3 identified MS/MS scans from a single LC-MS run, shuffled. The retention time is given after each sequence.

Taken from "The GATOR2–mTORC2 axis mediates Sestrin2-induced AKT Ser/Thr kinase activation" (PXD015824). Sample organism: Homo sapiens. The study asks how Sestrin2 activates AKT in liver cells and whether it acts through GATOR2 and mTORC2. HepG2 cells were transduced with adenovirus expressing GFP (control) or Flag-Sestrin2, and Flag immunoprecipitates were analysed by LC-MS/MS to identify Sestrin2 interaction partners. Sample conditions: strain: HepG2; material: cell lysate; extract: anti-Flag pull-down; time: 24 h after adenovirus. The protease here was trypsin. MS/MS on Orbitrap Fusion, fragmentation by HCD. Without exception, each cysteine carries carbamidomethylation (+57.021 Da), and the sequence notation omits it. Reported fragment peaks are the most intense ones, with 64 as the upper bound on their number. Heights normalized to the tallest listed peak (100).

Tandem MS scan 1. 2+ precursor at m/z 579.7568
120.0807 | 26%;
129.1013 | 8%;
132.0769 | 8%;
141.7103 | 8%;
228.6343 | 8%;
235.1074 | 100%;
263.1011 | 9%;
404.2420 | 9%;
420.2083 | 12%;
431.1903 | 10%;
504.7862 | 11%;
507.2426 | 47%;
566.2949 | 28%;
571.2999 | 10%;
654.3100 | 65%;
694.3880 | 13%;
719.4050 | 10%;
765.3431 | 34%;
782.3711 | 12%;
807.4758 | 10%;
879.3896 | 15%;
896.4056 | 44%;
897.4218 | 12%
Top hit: DFNQFSSGEK
Confidence in the match: secure, 99%
Fragment matches: 120.0807 = imm. F, 129.1013 = y1-H2O, 235.1074 = a2, 263.1011 = b2, 420.2083 = y4, 507.2426 = y5, 654.3100 = y6, 765.3431 = y7-NH3, 782.3711 = y7, 879.3896 = y8-NH3, 896.4056 = y8
RT: 57.0 min

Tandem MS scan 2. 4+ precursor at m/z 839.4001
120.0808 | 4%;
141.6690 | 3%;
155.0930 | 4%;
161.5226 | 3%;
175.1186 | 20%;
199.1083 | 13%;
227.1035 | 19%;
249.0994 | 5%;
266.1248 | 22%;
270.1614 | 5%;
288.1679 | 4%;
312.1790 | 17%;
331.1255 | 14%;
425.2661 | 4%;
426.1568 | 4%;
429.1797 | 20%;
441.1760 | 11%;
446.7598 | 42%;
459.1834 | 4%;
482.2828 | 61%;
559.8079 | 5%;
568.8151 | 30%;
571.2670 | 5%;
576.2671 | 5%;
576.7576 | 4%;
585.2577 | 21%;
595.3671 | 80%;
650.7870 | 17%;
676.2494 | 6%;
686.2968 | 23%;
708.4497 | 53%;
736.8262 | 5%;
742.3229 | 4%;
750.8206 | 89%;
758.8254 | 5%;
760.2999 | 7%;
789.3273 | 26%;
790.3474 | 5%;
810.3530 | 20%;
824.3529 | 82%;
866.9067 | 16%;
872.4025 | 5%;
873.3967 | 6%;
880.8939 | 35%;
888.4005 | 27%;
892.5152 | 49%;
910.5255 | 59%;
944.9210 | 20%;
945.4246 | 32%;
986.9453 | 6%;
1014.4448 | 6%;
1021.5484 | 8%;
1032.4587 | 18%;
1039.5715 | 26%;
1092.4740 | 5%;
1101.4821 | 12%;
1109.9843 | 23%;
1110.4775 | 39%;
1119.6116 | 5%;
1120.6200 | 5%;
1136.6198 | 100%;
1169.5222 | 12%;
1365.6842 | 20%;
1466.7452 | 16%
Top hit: HQCSYLVGSHMAEFLQTGGDPEW[Oxidation]LLGLHR
Confidence in the match: secure, 99%
Fragment matches: 120.0808 = imm. F, 175.1186 = y1, 199.1083 = internal PE-CO, 227.1035 = internal PE, 249.0994 = b2-NH3, 266.1248 = b2, 312.1790 = y2, 331.1255 = internal TGGD, 425.2661 = y3, 426.1568 = b3, 429.1797 = internal PEW[Oxidation], 482.2828 = y4, 559.8079 = y9-H2O(2+), 568.8151 = y9(2+), 576.2671 = b10-H2O(2+), 576.7576 = b10-NH3(2+), 585.2577 = b10(2+), 595.3671 = y5, 650.7870 = b11(2+), 676.2494 = b5, 686.2968 = b12(2+), 708.4497 = y6, 750.8206 = b13(2+), 789.3273 = b6, 824.3529 = b14(2+), 880.8939 = b15(2+), 888.4005 = b7, 910.5255 = y7, 944.9210 = b16(2+), 945.4246 = b8, 986.9453 = b17-NH3(2+), 1014.4448 = b9-H2O, 1021.5484 = y8-H2O, 1032.4587 = b9, 1039.5715 = y8, 1101.4821 = b20-NH3(2+), 1109.9843 = b20(2+), 1110.4775 = b20(2+) 13C, 1119.6116 = y9-NH3, 1120.6200 = y9-NH3 13C, 1136.6198 = y9, 1169.5222 = b10, 1365.6842 = y12, 1466.7452 = y13
RT: 109.0 min

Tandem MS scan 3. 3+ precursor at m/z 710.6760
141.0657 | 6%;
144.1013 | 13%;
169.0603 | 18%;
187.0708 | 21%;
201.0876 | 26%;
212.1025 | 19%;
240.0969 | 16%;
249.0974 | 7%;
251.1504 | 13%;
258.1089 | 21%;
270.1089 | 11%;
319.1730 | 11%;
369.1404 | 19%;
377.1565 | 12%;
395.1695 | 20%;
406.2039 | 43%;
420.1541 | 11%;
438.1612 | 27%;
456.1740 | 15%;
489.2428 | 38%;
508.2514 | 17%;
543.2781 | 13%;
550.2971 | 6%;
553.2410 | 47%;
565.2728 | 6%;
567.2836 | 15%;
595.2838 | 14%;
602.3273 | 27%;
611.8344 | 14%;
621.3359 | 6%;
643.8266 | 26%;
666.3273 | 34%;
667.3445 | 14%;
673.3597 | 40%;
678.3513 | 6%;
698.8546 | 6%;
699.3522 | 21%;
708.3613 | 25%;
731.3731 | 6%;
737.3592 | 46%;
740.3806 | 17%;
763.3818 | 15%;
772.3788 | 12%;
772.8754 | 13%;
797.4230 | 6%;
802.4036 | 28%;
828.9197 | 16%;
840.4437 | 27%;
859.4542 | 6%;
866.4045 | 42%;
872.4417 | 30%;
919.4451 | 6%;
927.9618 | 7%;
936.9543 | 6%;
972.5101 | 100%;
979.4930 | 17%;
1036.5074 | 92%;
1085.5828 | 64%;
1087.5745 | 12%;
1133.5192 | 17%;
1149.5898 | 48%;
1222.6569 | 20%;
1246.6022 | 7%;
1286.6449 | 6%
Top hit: EGAESLEQHLGLEALM[Oxidation]SSGR
Confidence in the match: secure, 99%
Fragment matches: 169.0603 = b2-H2O, 187.0708 = b2, 201.0876 = internal AE, 240.0969 = b3-H2O, 251.1504 = internal HL, 258.1089 = b3, 319.1730 = y3, 369.1404 = b4-H2O, 377.1565 = internal EQH-H2O, 395.1695 = internal EQH, 406.2039 = y4, 456.1740 = b5-H2O, 489.2428 = y5-CH4SO, 508.2514 = internal LEQH, 553.2410 = y5, 602.3273 = y6-CH4SO, 643.8266 = y12(2+), 666.3273 = y6, 673.3597 = y7-CH4SO, 698.8546 = y13-H2O(2+), 699.3522 = y13-NH3(2+), 737.3592 = y7, 740.3806 = y14-CH4SO(2+), 763.3818 = y14-H2O(2+), 772.3788 = y14(2+), 772.8754 = y14(2+) 13C, 802.4036 = y8-CH4SO, 828.9197 = y15(2+), 840.4437 = y16-CH4SO(2+), 866.4045 = y8, 872.4417 = y16(2+), 927.9618 = y17-H2O(2+), 936.9543 = y17(2+), 972.5101 = y10-CH4SO, 979.4930 = y9, 1036.5074 = y10, 1133.5192 = b11-H2O, 1149.5898 = y11, 1222.6569 = y12-CH4SO, 1246.6022 = b12-H2O, 1286.6449 = y12
RT: 94.7 min